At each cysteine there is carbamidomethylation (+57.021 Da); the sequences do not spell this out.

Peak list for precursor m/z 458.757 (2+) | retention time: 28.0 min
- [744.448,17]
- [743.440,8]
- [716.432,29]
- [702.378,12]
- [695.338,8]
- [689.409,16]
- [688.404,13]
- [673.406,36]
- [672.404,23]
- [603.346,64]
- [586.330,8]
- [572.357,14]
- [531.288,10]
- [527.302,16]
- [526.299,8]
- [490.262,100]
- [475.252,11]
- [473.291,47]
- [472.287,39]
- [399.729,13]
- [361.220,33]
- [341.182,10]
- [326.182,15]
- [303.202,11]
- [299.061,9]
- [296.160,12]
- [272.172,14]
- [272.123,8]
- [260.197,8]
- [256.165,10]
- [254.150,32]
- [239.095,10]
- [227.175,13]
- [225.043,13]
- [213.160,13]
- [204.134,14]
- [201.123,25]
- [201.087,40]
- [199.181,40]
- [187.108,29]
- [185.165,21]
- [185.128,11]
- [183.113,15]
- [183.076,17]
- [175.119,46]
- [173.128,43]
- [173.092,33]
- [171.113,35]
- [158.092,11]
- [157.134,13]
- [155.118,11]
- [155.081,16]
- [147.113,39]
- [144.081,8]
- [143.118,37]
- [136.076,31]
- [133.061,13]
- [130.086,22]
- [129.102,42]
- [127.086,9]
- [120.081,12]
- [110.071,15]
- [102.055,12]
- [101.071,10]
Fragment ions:
a1: 102.055
y1-NH3: 158.092
a2: 173.092
y1: 175.119
b2-H2O: 183.076
b2: 201.087
b3-H2O: 296.160
y3: 361.220
y4: 490.262
y5: 603.346
y6: 716.432
Proposed peptide: EALIESVR (0.99)
PTMs: none
Formula: C39H69N11O14
Calculated monoisotopic mass: 915.5025 Da
Bonds covered: 5 of 7
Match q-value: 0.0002
From protein: Sensor histidine kinase PdtaS (pdtaS, P9WGL5)
Position in protein: 330-337
Observed mass: 915.499 Da
Residues the ladder does not order: E1-A2, S6-V7

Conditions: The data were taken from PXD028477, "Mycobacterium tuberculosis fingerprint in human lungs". Species in the dataset: Homo sapiens and Mycobacterium tuberculosis H37Rv. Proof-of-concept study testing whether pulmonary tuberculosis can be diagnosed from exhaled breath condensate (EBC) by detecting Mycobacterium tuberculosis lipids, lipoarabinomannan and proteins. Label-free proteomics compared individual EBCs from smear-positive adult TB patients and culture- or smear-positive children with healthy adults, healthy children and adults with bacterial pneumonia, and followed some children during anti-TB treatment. Recorded for this sample: material: exhaled breath condensate; extract: total protein, trypsin digest. Digestion enzyme: trypsin. Instrument = Q Exactive HF-X.